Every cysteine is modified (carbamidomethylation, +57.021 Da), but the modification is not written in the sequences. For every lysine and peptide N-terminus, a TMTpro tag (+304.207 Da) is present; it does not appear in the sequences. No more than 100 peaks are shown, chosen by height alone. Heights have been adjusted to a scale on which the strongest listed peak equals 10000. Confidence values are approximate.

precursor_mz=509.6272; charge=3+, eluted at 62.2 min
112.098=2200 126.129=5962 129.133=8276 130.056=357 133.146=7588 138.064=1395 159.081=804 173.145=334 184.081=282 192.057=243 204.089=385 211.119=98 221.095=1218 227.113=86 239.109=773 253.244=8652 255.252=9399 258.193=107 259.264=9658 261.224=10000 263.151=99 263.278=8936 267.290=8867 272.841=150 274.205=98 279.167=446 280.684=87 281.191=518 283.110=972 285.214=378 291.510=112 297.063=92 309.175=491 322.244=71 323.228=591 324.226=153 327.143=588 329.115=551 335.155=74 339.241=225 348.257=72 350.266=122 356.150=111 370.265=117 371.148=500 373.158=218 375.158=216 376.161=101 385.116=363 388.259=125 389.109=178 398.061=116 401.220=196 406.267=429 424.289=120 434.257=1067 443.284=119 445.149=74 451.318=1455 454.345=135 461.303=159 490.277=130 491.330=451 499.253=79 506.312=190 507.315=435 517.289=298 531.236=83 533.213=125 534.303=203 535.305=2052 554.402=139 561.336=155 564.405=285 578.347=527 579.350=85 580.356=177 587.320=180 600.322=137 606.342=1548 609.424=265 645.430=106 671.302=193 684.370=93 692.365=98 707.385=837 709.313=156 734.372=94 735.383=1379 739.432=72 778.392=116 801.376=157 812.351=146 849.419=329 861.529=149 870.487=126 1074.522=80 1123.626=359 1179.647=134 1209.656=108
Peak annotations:
ion	m/z
y(1) +K	451.318
y(2) +L	564.405
b(1) +E	434.257
b(2) +T	535.305
b(3) +A	606.342
b(4) +E	735.383
b(5) +N	849.419
b(2)-H2O	517.289
a(1)	406.267
a(2)	507.315
a(3)	578.347
a(4)	707.385
tag reporter	126.129
tag reporter	129.133
tag reporter	133.146
a(3) isotope	579.350
Peptide: ETAENNLK
Conf.: probable
Modifications: only the fixed ones
Calculated monoisotopic mass: 1525.8597 Da
Bonds covered: 7 of 7
Observed mass: 1525.860 Da
Residues the ladder does not order: none

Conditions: Source species: Cricetulus griseus. The sample: run type: fraction series; strain: CHO-K1 GS; material: cells; extract: tryptic peptides, high pH reversed-phase fraction; fraction: fraction 1. The sample was digested using trypsin. Spectrometer: timsTOF Pro.